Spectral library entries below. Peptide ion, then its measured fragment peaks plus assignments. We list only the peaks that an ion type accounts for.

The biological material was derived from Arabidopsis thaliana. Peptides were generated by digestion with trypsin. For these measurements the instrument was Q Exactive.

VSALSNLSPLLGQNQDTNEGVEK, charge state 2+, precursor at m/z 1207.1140
1. 147.112 13 [y1]
2. 169.095 21 [b2-H2O]
3. 202.081 12 [int. SN]
4. 228.133 13 [int. NL]
5. 240.133 60 [b3-H2O]
6. 258.143 72 [b3]
7. 276.154 34 [y2]
8. 315.165 38 [int. LSN]
9. 343.232 25 [a4]
10. 359.192 12 [int. SALS]
11. 371.228 31 [b4]
12. 428.247 17 [int. LSNL]
13. 432.242 67 [y4]
14. 440.249 35 [b5-H2O]
15. 458.257 14 [b5]
16. 554.288 49 [b6-H2O]
17. 555.276 64 [b6-NH3]
18. 561.287 29 [y5]
19. 572.301 53 [b6]
20. 667.374 45 [b7-H2O]
21. 668.363 13 [b7-NH3]
22. 675.328 34 [y6]
23. 685.385 77 [b7]
24. 754.404 50 [b8-H2O]
25. 755.393 107 [b8-NH3]
26. 772.415 81 [b8]
27. 776.374 40 [y7]
28. 821.403 110 [y15++]
29. 864.931 25 [y16++]
30. 869.479 24 [b9]
31. 891.404 62 [y8]
32. 982.555 24 [b10]
33. 1095.634 37 [b11]
34. 1116.472 27 [y10-NH3]
35. 1133.511 119 [y10]
36. 1198.599 44 [parent-NH3++]
37. 1261.565 36 [y11]
38. 1301.558 58 [y12-NH3]
39. 1318.580 454 [y12]
40. 1431.658 175 [y13]
41. 1623.781 107 [y15-H2O]
42. 1641.800 1000 [y15]
43. 1728.833 500 [y16]
44. 1841.927 91 [y17]
45. 1955.937 54 [y18]
46. 2042.998 80 [y19]
Posterior probability: 99%

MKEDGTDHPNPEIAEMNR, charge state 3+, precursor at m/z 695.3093
1. 175.118 78 [y1]
2. 184.108 53 [int. PN-CO]
3. 185.128 35 [int. IA]
4. 212.102 75 [int. PN]
5. 260.141 133 [b2]
6. 389.184 61 [b3]
7. 480.229 131 [y8++]
8. 549.242 67 [y4]
9. 563.232 104 [b10++]
10. 585.781 96 [y10++]
11. 620.286 67 [y5]
12. 651.627 277 [y17+++]
13. 733.361 126 [y6]
14. 790.857 267 [y14++]
15. 848.363 300 [y15++]
16. 903.883 236 [y16-H2O++]
17. 912.889 1000 [y16++]
18. 914.367 241 [b8]
19. 959.456 520 [y8]
20. 968.423 61 [y17-NH3++]
21. 1170.548 349 [y10]
Posterior probability: 99%

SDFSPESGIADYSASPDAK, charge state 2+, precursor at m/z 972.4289
1. 147.112 26 [y1]
2. 157.096 23 [int. SP-CO]
3. 185.092 41 [int. SP]
4. 199.107 65 [int. PE-CO]
5. 203.065 53 [b2]
6. 218.149 112 [y2]
7. 227.101 141 [int. PE]
8. 235.106 78 [int. FS]
9. 296.124 38 [int. SPE-H2O]
10. 314.133 107 [int. SPE]
11. 350.132 210 [b3]
12. 419.155 94 [b4-H2O]
13. 430.228 346 [y4]
14. 437.164 132 [b4]
15. 484.238 78 [int. PESGI]
16. 517.261 195 [y5]
17. 588.298 74 [y6]
18. 675.329 166 [y7]
19. 745.341 95 [y15-H2O++]
20. 754.344 1000 [y15++]
21. 797.860 185 [y16++]
22. 838.396 239 [y8]
23. 920.394 105 [b9]
24. 953.407 215 [y9]
25. 963.924 54 [parent-NH3++]
26. 1024.450 628 [y10]
27. 1137.539 164 [y11]
28. 1194.552 404 [y12]
29. 1281.584 452 [y13]
30. 1507.682 970 [y15]
Posterior probability: 99%